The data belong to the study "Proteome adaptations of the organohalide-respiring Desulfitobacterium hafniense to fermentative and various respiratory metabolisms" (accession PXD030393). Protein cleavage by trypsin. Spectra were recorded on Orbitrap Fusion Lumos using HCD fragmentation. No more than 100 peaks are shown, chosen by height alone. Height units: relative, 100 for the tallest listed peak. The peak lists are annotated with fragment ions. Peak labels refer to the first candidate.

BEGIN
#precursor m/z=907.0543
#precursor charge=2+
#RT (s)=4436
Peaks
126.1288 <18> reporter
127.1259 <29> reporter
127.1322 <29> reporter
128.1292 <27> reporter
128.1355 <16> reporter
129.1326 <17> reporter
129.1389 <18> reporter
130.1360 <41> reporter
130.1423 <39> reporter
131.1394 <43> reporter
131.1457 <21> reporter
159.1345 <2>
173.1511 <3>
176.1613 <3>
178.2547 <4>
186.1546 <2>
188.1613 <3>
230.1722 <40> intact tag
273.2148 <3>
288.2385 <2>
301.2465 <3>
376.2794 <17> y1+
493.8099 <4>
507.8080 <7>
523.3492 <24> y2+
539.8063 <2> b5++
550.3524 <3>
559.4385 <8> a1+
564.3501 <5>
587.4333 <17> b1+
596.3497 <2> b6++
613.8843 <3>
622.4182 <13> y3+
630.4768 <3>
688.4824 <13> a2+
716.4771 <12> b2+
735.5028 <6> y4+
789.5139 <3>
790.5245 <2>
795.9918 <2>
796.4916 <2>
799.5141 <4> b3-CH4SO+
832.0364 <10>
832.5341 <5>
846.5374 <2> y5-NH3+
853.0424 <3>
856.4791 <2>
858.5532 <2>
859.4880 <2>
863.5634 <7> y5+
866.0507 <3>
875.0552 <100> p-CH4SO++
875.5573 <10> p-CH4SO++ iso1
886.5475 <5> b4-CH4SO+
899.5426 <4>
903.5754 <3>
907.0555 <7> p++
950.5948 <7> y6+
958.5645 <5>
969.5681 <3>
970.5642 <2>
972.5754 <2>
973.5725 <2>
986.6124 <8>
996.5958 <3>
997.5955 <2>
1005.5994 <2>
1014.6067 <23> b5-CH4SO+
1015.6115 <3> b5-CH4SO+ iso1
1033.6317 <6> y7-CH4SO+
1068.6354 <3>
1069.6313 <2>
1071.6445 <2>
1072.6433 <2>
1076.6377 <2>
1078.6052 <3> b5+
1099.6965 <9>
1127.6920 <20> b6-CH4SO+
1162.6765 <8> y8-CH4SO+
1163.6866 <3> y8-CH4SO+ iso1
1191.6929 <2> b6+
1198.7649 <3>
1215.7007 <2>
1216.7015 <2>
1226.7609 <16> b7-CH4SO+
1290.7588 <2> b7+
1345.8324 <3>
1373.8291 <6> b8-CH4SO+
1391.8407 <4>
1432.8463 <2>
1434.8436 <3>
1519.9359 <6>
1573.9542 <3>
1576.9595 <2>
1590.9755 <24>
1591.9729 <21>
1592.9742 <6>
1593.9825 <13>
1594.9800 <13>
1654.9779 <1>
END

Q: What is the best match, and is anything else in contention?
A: (+229.16)-K(+229.16)EM(+15.99)SQIVFK(+229.16)
Conf.: near certain
Not ruled out: -

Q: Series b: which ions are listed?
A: b1, b2, b5, b6 and b7.

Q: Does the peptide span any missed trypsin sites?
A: Yes: after K1 (1 in all).

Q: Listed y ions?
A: y1, y2, y3, y4, y5 and y6.

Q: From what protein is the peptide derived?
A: Nitroreductase (Dhaf_0372, B8G1R6), residues 162 to 170.